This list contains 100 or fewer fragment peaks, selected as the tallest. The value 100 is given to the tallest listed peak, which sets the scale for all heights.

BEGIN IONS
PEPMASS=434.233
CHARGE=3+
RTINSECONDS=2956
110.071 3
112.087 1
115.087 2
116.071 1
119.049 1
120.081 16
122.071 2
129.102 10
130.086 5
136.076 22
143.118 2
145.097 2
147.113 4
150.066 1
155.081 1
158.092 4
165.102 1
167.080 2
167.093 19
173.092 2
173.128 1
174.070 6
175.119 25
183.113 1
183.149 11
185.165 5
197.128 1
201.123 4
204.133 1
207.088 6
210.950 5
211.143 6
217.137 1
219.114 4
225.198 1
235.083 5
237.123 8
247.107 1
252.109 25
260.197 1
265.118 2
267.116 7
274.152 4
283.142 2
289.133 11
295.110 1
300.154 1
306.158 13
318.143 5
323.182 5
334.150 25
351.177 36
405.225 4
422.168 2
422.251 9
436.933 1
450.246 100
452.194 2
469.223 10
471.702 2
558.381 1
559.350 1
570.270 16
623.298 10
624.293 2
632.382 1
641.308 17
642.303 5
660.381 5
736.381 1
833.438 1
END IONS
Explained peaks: [(175.119, "y1 +R"), (306.158, "y2 +M"), (469.223, "y3 +Y"), (570.270, "y4 +T"), (641.308, "y5 +A"), (252.109, "b2 +(+57.02)-HG"), (351.177, "b3 +V"), (450.246, "b4 +V"), (274.152, "b5 2+ +P"), (660.381, "b6 +L"), (158.092, "y1-NH3"), (289.133, "y2-NH3"), (452.194, "y3-NH3"), (623.298, "y5-H2O"), (736.381, "y6-H2O"), (833.438, "y7-H2O"), (167.093, "a1"), (323.182, "a3"), (422.251, "a4"), (145.097, "internal AT-CO"), (155.081, "internal AT-H2O"), (173.092, "internal AT"), (183.149, "internal PL-CO"), (197.128, "internal VP"), (211.143, "internal PL"), (237.123, "internal TY-CO"), (247.107, "internal TY-H2O"), (265.118, "internal TY"), (267.116, "internal YM-CO"), (295.110, "internal YM"), (110.071, "imm H"), (112.087, "imm R-NH3"), (136.076, "imm Y")]
Best candidate: (+57.02)-HGVVPLATYMR 65% / H(+57.02)GVVPLATYMR 10% / something unlisted 25%
Localization is not certain.

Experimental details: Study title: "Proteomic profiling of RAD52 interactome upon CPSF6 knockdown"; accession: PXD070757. Taxon: Homo sapiens. Recorded for this sample: strain: HEK293T; material: cells; genotype: control shRNA; treatment: RAD52-FLAG bait; extract: anti-FLAG immunoprecipitation. Digestion was done with trypsin. Fragmentation: HCD; instrument: Q Exactive.